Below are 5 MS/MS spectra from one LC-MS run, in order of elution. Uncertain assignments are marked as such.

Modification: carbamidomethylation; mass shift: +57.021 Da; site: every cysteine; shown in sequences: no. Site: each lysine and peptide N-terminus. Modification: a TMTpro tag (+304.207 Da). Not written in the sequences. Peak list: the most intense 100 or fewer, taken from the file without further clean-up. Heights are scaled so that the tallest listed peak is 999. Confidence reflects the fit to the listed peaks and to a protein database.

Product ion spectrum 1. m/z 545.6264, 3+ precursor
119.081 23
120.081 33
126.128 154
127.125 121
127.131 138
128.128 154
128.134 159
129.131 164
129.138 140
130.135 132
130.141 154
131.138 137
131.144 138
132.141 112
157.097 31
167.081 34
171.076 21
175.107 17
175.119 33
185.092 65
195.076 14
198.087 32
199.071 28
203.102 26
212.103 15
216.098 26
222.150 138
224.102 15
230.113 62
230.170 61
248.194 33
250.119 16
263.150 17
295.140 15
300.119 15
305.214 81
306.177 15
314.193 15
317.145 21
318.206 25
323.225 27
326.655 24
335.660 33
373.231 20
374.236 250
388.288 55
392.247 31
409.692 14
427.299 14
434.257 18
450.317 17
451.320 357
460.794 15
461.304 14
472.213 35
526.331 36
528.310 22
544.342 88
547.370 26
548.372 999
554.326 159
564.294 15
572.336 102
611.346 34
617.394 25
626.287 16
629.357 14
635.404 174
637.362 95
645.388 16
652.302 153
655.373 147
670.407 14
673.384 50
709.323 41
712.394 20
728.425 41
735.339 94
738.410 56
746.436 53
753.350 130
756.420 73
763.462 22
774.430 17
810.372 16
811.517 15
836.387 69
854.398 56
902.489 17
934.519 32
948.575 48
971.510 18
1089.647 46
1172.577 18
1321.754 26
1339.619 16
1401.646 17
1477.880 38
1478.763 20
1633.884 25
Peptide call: S(ph)PTTTQSPK
Confidence: firm
Molecular formula: C55[13C]14H118N13[15N]4O25P
Error: +0.0 ppm
Matched intensity: 64%
Taxon: Mus musculus
Order taken from the database: P2-T5
Assignments: 451.320 is y_1 | 548.372 is y_2 | 635.404 is y_3 | 318.206 is y_3++ | 763.462 is y_4 | 472.213 is b_1 | 617.394 is y_3-H2O | 746.436 is y_4-NH3 | 373.231 is y_4-H2O++ | 572.336 is b_3-H3PO4 | 652.302 is b_3-H2O | 673.384 is b_4-H3PO4 | 753.350 is b_4-H2O | 774.430 is b_5-H3PO4 | 854.398 is b_5-H2O | 902.489 is b_6-H3PO4 | 157.097 is int. SP-CO | 167.081 is int. SP-H2O | 175.107 is int. TT-CO | 185.092 is int. SP | 198.087 is int. QS-H2O | 203.102 is int. TT | 212.103 is int. TQ-H2O | 216.098 is int. QS | 230.113 is int. TQ | 317.145 is int. TQS | 305.214 is whole tag | 126.128 is reporter ion | 127.125 is reporter ion | 127.131 is reporter ion | 128.128 is reporter ion | 128.134 is reporter ion | 129.131 is reporter ion | 129.138 is reporter ion | 130.135 is reporter ion | 130.141 is reporter ion | 131.138 is reporter ion | 131.144 is reporter ion | 132.141 is reporter ion

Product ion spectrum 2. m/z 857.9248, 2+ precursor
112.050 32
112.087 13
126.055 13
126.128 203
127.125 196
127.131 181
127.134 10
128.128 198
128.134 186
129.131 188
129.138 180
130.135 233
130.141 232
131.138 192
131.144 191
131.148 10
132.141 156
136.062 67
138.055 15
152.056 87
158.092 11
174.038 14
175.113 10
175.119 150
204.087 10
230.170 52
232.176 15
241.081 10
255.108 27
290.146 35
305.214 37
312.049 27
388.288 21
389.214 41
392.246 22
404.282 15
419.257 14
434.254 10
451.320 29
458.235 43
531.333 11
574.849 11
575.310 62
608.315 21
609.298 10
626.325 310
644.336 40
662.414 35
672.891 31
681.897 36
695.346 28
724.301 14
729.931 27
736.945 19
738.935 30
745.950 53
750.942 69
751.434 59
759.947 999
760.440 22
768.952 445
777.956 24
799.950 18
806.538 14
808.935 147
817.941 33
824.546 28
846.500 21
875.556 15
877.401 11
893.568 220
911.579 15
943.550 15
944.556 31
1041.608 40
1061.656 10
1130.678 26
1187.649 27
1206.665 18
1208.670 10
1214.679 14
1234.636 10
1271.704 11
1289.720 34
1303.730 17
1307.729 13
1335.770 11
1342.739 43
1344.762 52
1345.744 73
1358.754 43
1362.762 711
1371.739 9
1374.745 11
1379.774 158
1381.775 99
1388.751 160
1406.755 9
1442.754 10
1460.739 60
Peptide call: SKS(ph)PAS(ph)VDR
Confidence: firm
Molecular formula: C54[13C]14H119N15[15N]4O27P2
Error: +0.1 ppm
Matched intensity: 45%
Taxon: Mus musculus
Order taken from the database: P4-S6
Assignments: 175.119 is y_1 | 290.146 is y_2 | 389.214 is y_3 | 724.301 is y_6 | 392.246 is b_1 | 824.546 is b_2 | 158.092 is y_1-NH3 | 458.235 is y_4-H3PO4 | 626.325 is y_6-H3PO4 | 806.538 is b_2-H2O | 893.568 is b_3-H3PO4 | 1061.656 is b_5-H3PO4 | 531.333 is b_5-H3PO4++ | 1442.754 is b_8-H3PO4 | 808.935 is prec-H3PO4++ | 112.087 is R-NH3 immonium | 305.214 is whole tag | 126.128 is reporter ion | 127.125 is reporter ion | 127.131 is reporter ion | 127.134 is reporter ion | 128.128 is reporter ion | 128.134 is reporter ion | 129.131 is reporter ion | 129.138 is reporter ion | 130.135 is reporter ion | 130.141 is reporter ion | 131.138 is reporter ion | 131.144 is reporter ion | 131.148 is reporter ion | 132.141 is reporter ion

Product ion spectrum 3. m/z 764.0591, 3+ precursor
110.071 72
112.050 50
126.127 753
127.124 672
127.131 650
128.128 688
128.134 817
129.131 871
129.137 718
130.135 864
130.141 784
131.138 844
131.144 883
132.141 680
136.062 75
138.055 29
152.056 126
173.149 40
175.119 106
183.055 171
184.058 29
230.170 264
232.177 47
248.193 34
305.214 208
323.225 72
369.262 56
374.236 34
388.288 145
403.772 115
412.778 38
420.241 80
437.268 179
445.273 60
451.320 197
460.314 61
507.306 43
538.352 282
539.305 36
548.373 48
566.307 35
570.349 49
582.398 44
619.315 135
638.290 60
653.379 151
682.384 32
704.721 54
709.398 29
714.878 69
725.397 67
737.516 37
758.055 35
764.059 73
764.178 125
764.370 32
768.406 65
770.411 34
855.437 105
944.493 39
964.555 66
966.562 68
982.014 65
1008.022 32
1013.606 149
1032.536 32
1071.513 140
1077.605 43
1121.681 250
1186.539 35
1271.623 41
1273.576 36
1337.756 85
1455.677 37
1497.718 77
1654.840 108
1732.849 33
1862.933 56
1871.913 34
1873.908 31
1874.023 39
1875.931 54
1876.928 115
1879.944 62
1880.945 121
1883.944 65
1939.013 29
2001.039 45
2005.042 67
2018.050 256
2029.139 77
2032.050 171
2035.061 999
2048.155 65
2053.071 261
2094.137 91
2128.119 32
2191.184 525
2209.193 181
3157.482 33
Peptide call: KS(ph)LSDSESDDSK
Confidence: firm
Molecular formula: C74[13C]21H160N17[15N]6O38P
Error: -0.2 ppm
Matched intensity: 63%
Taxon: Mus musculus
Order taken from the database: S2-L3, S6-E7
Assignments: 451.320 is y_1 | 538.352 is y_2 | 653.379 is y_3 | 768.406 is y_4 | 855.437 is y_5 | 1071.513 is y_7 | 1186.539 is y_8 | 1273.576 is y_9 | 737.516 is b_1 | 369.262 is b_1++ | 1455.677 is y_11-H3PO4 | 403.772 is b_2-H3PO4++ | 460.314 is b_3-H3PO4++ | 1121.681 is b_5-H3PO4 | 1337.756 is b_7-H3PO4 | 770.411 is b_9-H3PO4++ | 1654.840 is b_10-H3PO4 | 758.055 is prec-H2O+++ | 764.059 is prec+++ | 305.214 is whole tag | 126.127 is reporter ion | 127.124 is reporter ion | 127.131 is reporter ion | 128.128 is reporter ion | 128.134 is reporter ion | 129.131 is reporter ion | 129.137 is reporter ion | 130.135 is reporter ion | 130.141 is reporter ion | 131.138 is reporter ion | 131.144 is reporter ion | 132.141 is reporter ion

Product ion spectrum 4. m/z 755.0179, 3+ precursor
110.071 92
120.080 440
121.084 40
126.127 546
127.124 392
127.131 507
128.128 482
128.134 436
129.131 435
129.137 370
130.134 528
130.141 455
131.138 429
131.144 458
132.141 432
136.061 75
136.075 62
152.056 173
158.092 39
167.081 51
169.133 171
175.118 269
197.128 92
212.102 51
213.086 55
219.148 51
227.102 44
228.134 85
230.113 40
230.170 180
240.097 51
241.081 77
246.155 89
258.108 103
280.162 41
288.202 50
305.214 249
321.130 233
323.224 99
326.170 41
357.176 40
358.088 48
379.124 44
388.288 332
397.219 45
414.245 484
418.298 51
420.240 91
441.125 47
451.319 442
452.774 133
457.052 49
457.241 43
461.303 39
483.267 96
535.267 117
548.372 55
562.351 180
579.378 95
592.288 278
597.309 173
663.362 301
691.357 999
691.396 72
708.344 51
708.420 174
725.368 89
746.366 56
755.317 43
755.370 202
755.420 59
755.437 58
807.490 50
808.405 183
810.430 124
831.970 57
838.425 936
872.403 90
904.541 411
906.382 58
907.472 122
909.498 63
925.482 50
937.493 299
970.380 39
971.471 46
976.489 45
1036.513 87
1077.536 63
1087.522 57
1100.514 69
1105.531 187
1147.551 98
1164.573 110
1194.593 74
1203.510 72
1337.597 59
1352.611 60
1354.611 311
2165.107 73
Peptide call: DDGVFVQEVM(ox)QNS(ph)PAAR
Confidence: firm
Molecular formula: C86[13C]7H149N24[15N]2O35PS
Error: +0.3 ppm
Matched intensity: 64%
Taxon: Mus musculus
Order taken from the database: Q7-E8, M10-S13, P14-A15
Assignments: 175.118 is y_1 | 246.155 is y_2 | 414.245 is y_4 | 970.380 is y_8 | 420.240 is b_1 | 535.267 is b_2 | 592.288 is b_3 | 691.357 is b_4 | 838.425 is b_5 | 937.493 is b_6 | 1194.593 is b_8 | 158.092 is y_1-NH3 | 397.219 is y_4-NH3 | 483.267 is y_5-H3PO4 | 597.309 is y_6-H3PO4 | 725.368 is y_7-H3PO4 | 872.403 is y_8-H3PO4 | 906.382 is y_8-CH4SO | 971.471 is y_9-H3PO4 | 1100.514 is y_10-H3PO4 | 663.362 is a_4 | 810.430 is a_5 | 909.498 is a_6 | 357.176 is int. VQE | 120.080 is F immonium | 305.214 is whole tag | 126.127 is reporter ion | 127.124 is reporter ion | 127.131 is reporter ion | 128.128 is reporter ion | 128.134 is reporter ion | 129.131 is reporter ion | 129.137 is reporter ion | 130.134 is reporter ion | 130.141 is reporter ion | 131.138 is reporter ion | 131.144 is reporter ion | 132.141 is reporter ion | 121.084 is F immonium 13C

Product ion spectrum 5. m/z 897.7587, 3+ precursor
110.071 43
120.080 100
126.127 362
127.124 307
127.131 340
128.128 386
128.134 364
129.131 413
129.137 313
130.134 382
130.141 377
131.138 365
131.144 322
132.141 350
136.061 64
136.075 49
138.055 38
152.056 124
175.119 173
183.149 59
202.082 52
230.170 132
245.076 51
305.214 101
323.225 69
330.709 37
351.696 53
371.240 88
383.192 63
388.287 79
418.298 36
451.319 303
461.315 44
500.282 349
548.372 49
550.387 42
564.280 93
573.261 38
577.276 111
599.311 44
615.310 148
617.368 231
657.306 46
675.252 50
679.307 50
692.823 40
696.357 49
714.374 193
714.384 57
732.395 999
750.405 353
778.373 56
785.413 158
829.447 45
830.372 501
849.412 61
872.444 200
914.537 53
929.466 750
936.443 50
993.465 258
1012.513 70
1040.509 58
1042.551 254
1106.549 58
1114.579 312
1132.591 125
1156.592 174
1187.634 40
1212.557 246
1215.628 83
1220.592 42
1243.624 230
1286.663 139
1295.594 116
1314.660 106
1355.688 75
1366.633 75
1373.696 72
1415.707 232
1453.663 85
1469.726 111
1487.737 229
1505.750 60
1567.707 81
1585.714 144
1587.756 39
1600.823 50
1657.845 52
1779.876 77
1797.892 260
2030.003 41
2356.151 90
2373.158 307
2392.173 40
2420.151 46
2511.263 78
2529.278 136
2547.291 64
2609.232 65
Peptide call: RSS(ph)DPLGDTASNLGSAVDELM(ox)R
Confidence: tentative
Could also be: RS(ph)SDPLGDTASNLGSAVDELM(ox)R - tentative
The fragments leave the site open.
Taxon: Mus musculus
Assignments for the first candidate: 175.119 is y_1 | 564.280 is y_4 | 679.307 is y_5 | 778.373 is y_6 | 849.412 is y_7 | 936.443 is y_8 | 993.465 is y_9 | 1106.549 is y_10 | 1220.592 is y_11 | 461.315 is b_1 | 830.372 is b_4 | 1040.509 is b_6 | 1212.557 is b_8 | 657.306 is b_9++ | 692.823 is b_10++ | 1585.714 is b_12 | 371.240 is y_3-CH4SO | 615.310 is y_5-CH4SO | 714.374 is y_6-CH4SO | 785.413 is y_7-CH4SO | 872.444 is y_8-CH4SO | 929.466 is y_9-CH4SO | 1042.551 is y_10-CH4SO | 1156.592 is y_11-CH4SO | 1243.624 is y_12-CH4SO | 1314.660 is y_13-CH4SO | 1415.707 is y_14-CH4SO | 1587.756 is y_16-CH4SO | 1797.892 is y_18-CH4SO | 617.368 is b_3-H3PO4 | 732.395 is b_4-H3PO4 | 829.447 is b_5-H3PO4 | 500.282 is b_7-H3PO4++ | 1114.579 is b_8-H3PO4 | 1215.628 is b_9-H3PO4 | 1295.594 is b_9-H2O | 1286.663 is b_10-H3PO4 | 1366.633 is b_10-H2O | 1373.696 is b_11-H3PO4 | 1453.663 is b_11-H2O | 1487.737 is b_12-H3PO4 | 1567.707 is b_12-H2O | 1600.823 is b_13-H3PO4 | 1657.845 is b_14-H3PO4 | 2030.003 is b_18-H3PO4 | 1012.513 is a_6 | 202.082 is int. SN | 245.076 is int. DE | 383.192 is int. DPLG | 305.214 is whole tag | 126.127 is reporter ion | 127.124 is reporter ion | 127.131 is reporter ion | 128.128 is reporter ion | 128.134 is reporter ion | 129.131 is reporter ion | 129.137 is reporter ion | 130.134 is reporter ion | 130.141 is reporter ion | 131.138 is reporter ion | 131.144 is reporter ion | 132.141 is reporter ion

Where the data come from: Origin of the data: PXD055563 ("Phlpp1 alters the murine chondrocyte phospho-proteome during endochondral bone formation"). The sample was taken from Mus musculus. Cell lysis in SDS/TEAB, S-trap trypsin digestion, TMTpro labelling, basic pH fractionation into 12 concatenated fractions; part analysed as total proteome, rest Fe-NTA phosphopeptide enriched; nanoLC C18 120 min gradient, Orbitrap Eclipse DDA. The sample: material: chondrocytes; extract: phosphopeptide enriched (Fe-NTA); fraction: 07. Digestion: trypsin.